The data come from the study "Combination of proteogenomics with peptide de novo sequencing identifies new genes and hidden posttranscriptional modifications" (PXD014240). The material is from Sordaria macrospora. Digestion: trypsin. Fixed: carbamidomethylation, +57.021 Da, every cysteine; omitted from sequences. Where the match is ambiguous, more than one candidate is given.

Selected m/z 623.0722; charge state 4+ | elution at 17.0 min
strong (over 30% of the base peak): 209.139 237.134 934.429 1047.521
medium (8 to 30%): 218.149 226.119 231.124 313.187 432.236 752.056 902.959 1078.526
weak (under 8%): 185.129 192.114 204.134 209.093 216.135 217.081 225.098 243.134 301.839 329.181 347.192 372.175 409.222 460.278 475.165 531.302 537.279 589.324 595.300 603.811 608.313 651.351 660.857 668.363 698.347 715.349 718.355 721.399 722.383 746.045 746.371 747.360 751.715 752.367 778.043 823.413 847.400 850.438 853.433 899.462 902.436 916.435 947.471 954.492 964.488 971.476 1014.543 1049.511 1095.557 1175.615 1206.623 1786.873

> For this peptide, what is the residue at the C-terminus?
That is lysine (K).

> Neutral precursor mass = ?
2488.260 Da, from (m/z − 1.00728) × 4.

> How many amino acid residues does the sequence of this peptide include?
The peptide is 22 residues long.

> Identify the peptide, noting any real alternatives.
HVPSKHSALENNKLSEEELEAK 99%

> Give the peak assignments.
185.129 [internal-AL], 209.139 [a2], 216.135 [internal-SK], 217.081 [internal-SE], 218.149 [y2], 225.098 [internal-HS], 237.134 [b2], 243.134 [internal-LE], 313.187 [internal-PSK], 329.181 [y3-H2O], 347.192 [y3], 372.175 [internal-EEL], 409.222 [internal-HSAL], 460.278 [y4], 475.165 [internal-SEEE], 531.302 [b5-H2O], 537.279 [internal-PSKHS], 589.324 [y5], 608.313 [internal-PSKHSA], 668.363 [b6-H2O], 718.355 [y6], 751.715 [y20³⁺], 823.413 [y14²⁺], 847.400 [y7], 850.438 [y15-NH3²⁺], 902.436 [y16²⁺], 916.435 [y8-H2O], 934.429 [y8], 1047.521 [y9], 1078.526 [y19²⁺], 1175.615 [y10], 1786.873 [y16-NH3]

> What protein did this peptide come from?
Glutathione S-transferase (SMACR_04477, A0A8S9A1Q6), residues 216 to 237.